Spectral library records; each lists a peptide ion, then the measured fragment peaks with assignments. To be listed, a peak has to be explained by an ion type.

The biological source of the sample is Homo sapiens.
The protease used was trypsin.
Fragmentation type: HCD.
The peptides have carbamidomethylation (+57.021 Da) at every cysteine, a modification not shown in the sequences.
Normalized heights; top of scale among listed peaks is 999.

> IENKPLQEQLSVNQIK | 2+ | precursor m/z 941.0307
(129.103, 999) y(1)-18
(1396.783, 666) y(12)
(147.114, 325) y(1)
(819.964, 234) y(14)^2+
(688.394, 182) y(6)
(502.304, 176) y(4)
(215.140, 176) a(2)
(357.178, 175) b(3)
(762.936, 158) y(13)^2+
(485.272, 147) b(4)
(101.072, 139) Q immonium
(801.481, 134) y(7)
(130.087, 133) y(1)-17
(932.501, 123) precursor-17^2+
(468.248, 72) b(4)-17
(929.546, 67) y(8)
(467.259, 62) b(4)-18
(242.188, 59) y(2)-18
(1058.576, 58) y(9)
(912.511, 57) y(8)-17
(1186.646, 55) y(10)
(260.199, 55) y(2)
Probability: 99%

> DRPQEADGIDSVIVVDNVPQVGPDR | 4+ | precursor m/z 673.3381
(768.396, 999) y(7)
(175.119, 375) y(1)
(869.369, 325) b(8)
(226.118, 323) PQ internal
(444.220, 293) y(4)
(543.289, 291) y(5)
(185.164, 191) VI-28 internal
(384.702, 185) y(7)^2+
(812.349, 184) b(7)
(329.144, 157) QEA internal
(213.159, 138) VI internal
(1166.493, 119) b(11)-18
(626.279, 119) b(5)
(272.134, 116) b(2)
(255.107, 112) b(2)-17
(1096.535, 108) y(10)
(143.118, 106) GI-28 internal
(1097.493, 105) b(10)
(1184.517, 100) b(11)
(671.343, 100) y(6)
(101.071, 93) Q immonium
(428.210, 91) VVDN internal
(158.092, 91) y(1)-17
(1283.572, 87) b(12)
(982.461, 86) b(9)
(697.324, 85) b(6)
(583.754, 81) b(11)-18^2+
(427.195, 79) y(4)-17
(230.077, 79) DN internal
(387.196, 75) y(3)
(592.762, 74) b(11)^2+
(981.505, 73) y(9)
(654.317, 73) y(6)-17
(171.112, 70) GI internal
(203.066, 69) DS internal
(325.186, 68) VPQ internal
(1195.594, 64) y(11)
(213.087, 59) PD internal
(155.081, 59) GP internal
(127.086, 58) GP-28 internal
(376.188, 52) y(7)-17^2+
Probability: 99%